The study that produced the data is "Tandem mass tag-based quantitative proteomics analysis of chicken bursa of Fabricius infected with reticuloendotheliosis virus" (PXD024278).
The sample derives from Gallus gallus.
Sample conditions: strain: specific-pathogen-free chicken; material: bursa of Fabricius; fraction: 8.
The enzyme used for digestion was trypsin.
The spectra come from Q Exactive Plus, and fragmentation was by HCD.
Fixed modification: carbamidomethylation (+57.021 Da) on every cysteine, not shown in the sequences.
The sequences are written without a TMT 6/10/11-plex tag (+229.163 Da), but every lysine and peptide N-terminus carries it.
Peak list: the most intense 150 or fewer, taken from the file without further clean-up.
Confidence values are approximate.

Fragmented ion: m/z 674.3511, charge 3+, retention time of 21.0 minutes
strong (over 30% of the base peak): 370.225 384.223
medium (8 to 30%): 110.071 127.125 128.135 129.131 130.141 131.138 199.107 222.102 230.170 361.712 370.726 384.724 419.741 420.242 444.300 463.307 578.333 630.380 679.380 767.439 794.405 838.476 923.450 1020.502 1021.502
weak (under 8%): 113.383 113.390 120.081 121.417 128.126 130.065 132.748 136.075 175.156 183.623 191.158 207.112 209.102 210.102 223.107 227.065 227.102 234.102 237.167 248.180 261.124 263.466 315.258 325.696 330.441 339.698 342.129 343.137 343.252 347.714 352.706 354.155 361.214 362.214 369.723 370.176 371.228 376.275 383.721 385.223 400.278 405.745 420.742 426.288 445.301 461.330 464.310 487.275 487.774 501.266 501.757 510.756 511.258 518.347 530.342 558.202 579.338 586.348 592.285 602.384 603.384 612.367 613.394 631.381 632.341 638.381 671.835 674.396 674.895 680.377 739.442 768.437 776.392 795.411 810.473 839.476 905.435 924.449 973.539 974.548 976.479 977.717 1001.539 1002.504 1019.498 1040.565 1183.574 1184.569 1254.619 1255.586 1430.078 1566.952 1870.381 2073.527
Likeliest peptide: LTWHAYPEDTDSK
ID confidence: almost certain
PTMs: only the fixed ones
Chemical formula: C86[13C]8H139N19[15N]2O28
Calculated monoisotopic mass: 2020.0308 Da
Mass error: +0.4 ppm
Matched intensity: 68%
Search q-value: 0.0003
Protein: Chromobox 5 (CBX5, A0A8V0ZRD1)
Species: Gallus gallus
Precursor neutral mass: 2020.031 Da
Order not shown by the fragments: none
Peaks accounted for:
ion	m/z
y1	376.28
y2	463.31
y3	578.33
y4	679.38
y5	794.41
y6	923.45
y7	1020.50
y7(2+)	510.76
y8	1183.57
y8(2+)	592.29
b1	343.25
b2	444.30
b3	630.38
b4	767.44
b4(2+)	384.22
b5	838.48
b5(2+)	419.74
b6	1001.54
b9(2+)	671.84
y5-H2O	776.39
y6-H2O	905.44
b2-H2O	426.29
b3-H2O	612.37
a1	315.26
a3	602.38
a4	739.44
a6	973.54
int PE-CO	199.11
int HA	209.10
int PE	227.10
int YP	261.12
int PED	342.13
int PEDTD	558.20
H immonium	110.07
Y immonium	136.08
intact tag	230.17
reporter ion	127.13
reporter ion	128.13
reporter ion	128.14
reporter ion	129.13
reporter ion	130.14
reporter ion	131.14
b4(2+) M+1	384.72
b4(2+) M+2	385.22
b5(2+) M+1	420.24
b5(2+) M+2	420.74
b2 M+1	445.30
y2 M+1	464.31
y7(2+) M+1	511.26
y3 M+1	579.34
a3 M+1	603.38
b3 M+1	631.38
y4 M+1	680.38
b4 M+1	768.44
y5 M+1	795.41
b5 M+1	839.48
y6 M+1	924.45
a6 M+1	974.55
y7 M+1	1021.50
y8 M+1	1184.57